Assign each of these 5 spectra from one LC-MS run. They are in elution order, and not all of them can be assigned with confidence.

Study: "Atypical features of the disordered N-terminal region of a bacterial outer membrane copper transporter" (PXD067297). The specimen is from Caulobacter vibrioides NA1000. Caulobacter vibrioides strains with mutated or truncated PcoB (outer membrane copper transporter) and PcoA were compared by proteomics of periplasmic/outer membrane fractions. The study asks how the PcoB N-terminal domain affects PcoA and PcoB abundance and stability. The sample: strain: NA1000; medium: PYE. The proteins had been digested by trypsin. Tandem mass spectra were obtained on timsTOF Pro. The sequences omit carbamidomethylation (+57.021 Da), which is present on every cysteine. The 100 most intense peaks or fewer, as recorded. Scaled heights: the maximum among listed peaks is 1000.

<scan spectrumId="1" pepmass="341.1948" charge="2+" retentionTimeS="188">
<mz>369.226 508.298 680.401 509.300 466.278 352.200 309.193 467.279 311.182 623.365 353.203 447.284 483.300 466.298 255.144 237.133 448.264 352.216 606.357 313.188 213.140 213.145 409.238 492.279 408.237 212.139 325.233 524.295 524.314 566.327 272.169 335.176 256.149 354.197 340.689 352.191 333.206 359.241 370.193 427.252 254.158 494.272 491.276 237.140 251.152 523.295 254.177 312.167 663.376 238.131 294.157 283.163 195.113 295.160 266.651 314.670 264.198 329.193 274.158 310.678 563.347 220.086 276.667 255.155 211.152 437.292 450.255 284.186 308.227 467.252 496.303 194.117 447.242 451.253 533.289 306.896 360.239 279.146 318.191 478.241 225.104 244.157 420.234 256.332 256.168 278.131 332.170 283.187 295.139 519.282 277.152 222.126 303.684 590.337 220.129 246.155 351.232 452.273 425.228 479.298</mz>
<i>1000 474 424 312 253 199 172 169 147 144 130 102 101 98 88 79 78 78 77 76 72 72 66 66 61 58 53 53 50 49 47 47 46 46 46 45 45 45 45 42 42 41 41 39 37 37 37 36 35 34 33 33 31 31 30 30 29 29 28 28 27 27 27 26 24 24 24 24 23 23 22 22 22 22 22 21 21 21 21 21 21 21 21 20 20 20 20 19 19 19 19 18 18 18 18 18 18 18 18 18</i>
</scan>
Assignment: no peptide assigned

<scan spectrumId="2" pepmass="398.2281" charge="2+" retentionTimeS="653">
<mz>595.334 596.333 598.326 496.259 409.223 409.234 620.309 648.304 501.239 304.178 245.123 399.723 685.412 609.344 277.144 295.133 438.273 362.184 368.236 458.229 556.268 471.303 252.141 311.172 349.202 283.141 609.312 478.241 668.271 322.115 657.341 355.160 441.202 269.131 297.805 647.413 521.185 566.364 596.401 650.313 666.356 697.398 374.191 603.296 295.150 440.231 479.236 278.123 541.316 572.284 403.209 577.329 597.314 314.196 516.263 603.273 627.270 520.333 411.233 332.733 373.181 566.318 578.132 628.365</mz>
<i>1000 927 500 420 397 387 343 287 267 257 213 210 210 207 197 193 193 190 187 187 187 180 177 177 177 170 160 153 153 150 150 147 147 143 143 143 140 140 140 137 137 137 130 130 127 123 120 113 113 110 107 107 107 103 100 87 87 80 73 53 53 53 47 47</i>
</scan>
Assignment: SIVSPHR
Chance of being right: 80%
Other possibilities: none close
Peak labels: 295.150 -> y2-NH3, 311.172 -> b6++, 409.234 -> y3, 479.236 -> y4-NH3, 496.259 -> y4, 577.329 -> y5-H2O, 595.334 -> y5

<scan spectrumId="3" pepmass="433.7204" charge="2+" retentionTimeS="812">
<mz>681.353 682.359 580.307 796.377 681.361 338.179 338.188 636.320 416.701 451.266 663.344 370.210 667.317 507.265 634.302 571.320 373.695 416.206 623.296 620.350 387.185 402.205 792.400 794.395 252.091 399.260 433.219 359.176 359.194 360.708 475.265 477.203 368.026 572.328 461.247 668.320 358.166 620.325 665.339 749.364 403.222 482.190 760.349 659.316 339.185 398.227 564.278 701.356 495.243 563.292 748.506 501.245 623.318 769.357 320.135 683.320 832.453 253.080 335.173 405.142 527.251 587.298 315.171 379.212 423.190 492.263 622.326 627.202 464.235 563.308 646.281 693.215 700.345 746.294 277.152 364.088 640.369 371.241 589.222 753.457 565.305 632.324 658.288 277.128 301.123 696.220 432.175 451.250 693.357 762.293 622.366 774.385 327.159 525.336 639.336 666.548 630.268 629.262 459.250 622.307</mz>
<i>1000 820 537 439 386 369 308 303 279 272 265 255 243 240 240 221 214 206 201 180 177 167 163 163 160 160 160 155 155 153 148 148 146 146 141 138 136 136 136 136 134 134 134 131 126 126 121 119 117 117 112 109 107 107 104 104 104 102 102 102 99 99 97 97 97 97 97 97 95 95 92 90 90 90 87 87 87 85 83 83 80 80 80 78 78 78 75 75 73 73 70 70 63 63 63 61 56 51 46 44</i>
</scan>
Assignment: GQTEIYR
Chance of being right: 70%
Other possibilities: none close
Peak labels: 338.179 -> y2, 339.185 -> y2 isotope, 451.266 -> y3, 563.292 -> y4-NH3, 580.307 -> y4, 663.344 -> y5-H2O, 681.353 -> y5, 682.359 -> y5 isotope, 792.400 -> y6-NH3

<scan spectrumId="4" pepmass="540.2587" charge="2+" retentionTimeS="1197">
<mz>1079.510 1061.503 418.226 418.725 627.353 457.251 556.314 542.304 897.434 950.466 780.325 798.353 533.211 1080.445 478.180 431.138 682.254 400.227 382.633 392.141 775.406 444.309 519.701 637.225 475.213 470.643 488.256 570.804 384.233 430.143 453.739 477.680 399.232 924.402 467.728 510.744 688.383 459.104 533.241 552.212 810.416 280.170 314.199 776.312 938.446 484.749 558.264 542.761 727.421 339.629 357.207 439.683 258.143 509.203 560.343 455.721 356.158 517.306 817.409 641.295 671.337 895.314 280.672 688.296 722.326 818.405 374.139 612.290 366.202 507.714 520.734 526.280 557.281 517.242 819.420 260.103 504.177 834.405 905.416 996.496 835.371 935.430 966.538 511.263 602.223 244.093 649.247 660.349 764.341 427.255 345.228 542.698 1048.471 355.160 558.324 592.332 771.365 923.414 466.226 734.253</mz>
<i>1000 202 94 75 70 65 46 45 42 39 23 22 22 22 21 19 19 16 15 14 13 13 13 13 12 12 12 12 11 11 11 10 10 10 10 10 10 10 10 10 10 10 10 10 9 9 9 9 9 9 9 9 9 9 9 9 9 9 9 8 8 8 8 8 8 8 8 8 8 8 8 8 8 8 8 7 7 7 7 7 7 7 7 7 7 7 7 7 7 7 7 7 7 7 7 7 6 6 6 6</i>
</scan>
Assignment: EDFEDLRR
Chance of being right: 60%
Other possibilities: none close
Peak labels: 280.170 -> y4++, 314.199 -> y2-NH3, 374.139 -> b3-H2O, 392.141 -> b3, 418.226 -> y6++, 418.725 -> y6++ isotope, 444.309 -> y3, 542.304 -> y4-NH3, 671.337 -> y5-NH3, 688.383 -> y5, 905.416 -> b7, 950.466 -> y7, 1079.510 -> precursor

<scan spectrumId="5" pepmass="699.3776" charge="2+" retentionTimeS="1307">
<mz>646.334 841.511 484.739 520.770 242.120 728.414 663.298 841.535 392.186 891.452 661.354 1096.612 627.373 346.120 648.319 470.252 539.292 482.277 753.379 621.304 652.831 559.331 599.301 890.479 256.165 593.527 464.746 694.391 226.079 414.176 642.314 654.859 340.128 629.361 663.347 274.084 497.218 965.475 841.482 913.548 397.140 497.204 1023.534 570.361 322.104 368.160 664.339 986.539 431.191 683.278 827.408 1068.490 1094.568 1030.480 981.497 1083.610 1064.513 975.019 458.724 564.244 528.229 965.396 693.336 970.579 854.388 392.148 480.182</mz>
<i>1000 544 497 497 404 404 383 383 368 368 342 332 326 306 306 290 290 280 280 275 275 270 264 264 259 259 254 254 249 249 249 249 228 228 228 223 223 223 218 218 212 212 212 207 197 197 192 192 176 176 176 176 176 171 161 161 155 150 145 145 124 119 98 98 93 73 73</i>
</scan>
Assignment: none found